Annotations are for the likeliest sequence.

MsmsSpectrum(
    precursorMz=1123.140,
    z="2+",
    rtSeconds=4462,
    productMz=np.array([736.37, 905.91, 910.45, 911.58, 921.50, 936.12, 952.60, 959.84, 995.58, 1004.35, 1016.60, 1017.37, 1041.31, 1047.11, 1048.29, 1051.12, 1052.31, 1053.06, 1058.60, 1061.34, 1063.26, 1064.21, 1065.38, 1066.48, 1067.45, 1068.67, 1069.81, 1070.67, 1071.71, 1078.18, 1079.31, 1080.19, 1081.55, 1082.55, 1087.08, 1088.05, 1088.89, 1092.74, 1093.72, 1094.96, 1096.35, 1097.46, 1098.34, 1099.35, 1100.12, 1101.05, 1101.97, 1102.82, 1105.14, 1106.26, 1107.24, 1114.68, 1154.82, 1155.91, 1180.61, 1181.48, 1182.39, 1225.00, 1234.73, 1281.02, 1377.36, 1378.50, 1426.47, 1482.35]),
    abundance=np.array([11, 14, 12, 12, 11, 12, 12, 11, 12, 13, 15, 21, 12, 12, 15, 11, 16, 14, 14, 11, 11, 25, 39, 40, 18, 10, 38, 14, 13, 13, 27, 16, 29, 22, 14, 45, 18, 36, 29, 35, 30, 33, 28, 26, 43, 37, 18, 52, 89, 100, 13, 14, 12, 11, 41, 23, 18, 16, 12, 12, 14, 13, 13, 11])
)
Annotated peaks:
m/z 1180.61: y10
m/z 995.58: y18²⁺
m/z 1065.38: b10
m/z 1016.60: y9-NH3
m/z 1181.48: y10 13C
Peptide: RVPIIVTGNDFSTLYAPLIR
Certainty: unlikely
Other possibilities: RVPLIVTGNDFSTLYAPLIR, unlikely
Measured neutral mass: 2244.265 Da

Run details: Protein cleavage by trypsin. Note that fragmentation was by CID. Fragment m/z values are accurate only to about 0.5.